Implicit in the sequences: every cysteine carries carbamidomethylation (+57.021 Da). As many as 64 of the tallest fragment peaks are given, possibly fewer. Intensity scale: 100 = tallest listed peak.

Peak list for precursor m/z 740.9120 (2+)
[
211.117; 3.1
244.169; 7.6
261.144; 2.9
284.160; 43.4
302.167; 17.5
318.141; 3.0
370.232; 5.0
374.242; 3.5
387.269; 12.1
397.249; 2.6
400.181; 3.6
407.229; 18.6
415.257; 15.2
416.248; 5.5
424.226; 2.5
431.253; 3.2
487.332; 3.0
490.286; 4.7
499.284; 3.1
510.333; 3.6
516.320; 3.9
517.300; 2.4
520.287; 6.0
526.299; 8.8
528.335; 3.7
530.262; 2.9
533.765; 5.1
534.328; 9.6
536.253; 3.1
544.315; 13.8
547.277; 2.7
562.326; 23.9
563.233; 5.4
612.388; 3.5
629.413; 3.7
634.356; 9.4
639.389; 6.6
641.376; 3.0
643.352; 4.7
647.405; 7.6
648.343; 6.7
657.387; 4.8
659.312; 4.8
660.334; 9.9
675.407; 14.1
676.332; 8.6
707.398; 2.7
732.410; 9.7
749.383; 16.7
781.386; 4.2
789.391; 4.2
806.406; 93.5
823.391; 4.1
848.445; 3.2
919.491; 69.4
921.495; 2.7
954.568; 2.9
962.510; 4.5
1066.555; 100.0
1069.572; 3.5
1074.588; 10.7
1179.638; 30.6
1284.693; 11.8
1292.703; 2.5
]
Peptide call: STLIFLGDNIYPK (prob. 50%) / STLLFLGDNIYPK (prob. 50%)
Peak labels, taking the likeliest candidate: 244.169: y2, 407.229: y3, 634.356: y5, 749.383: y6, 806.406: y7, 919.491: y8, 1066.555: y9, 1179.638: y10, 1292.703: y11, 302.167: b3, 415.257: b4, 562.326: b5, 675.407: b6, 1074.588: b10, 789.391: y7-NH3, 284.160: b3-H2O, 397.249: b4-H2O, 544.315: b5-H2O, 657.387: b6-H2O, 534.328: a5, 374.242: int. LIF, 400.181: int. LGDN

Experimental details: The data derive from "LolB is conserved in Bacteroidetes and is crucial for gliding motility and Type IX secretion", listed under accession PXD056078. This one is from Flavobacterium johnsoniae. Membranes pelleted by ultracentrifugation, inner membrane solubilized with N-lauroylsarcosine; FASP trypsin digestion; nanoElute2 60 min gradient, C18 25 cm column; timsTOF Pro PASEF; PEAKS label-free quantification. The enzyme used for digestion was trypsin. Instrument | timsTOF Pro.